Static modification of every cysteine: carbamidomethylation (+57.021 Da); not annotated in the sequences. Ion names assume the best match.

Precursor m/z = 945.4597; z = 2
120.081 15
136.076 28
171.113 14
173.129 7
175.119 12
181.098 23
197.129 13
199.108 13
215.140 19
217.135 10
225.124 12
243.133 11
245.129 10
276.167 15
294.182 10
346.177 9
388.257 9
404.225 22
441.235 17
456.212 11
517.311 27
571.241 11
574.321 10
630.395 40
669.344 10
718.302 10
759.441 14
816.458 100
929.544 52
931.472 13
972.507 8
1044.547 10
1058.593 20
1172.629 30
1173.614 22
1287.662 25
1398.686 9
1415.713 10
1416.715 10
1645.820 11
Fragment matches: immonium F = 120.081, internal IG = 171.113, y1+ = 175.119, internal PT-H2O = 181.098, internal PT = 199.108, internal EI-CO = 215.140, a2+ = 217.135, internal EI-H2O = 225.124, internal EI = 243.133, b2+ = 245.129, y2+ = 276.167, b3+ = 346.177, y3+ = 404.225, internal PTEQ = 456.212, y4+ = 517.311, internal PTEQD = 571.241, y5+ = 630.395, b6+ = 718.302, y6+ = 759.441, y7+ = 816.458, y8+ = 929.544, y9+ = 1058.593, y10+ = 1172.629, y11+ = 1287.662, y12-NH3+ = 1398.686, y12+ = 1415.713, y12+ iso1 = 1416.715, y14+ = 1645.820
Best hit: FPTEQDNEIGELLQTR (90%)
Mods: none
Cleavages seen: 14 of 15
Neutral mass: 1888.905 Da
Residues the ladder does not order: F1-P2

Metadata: Species of origin: Homo sapiens. Fragment ions were generated by HCD.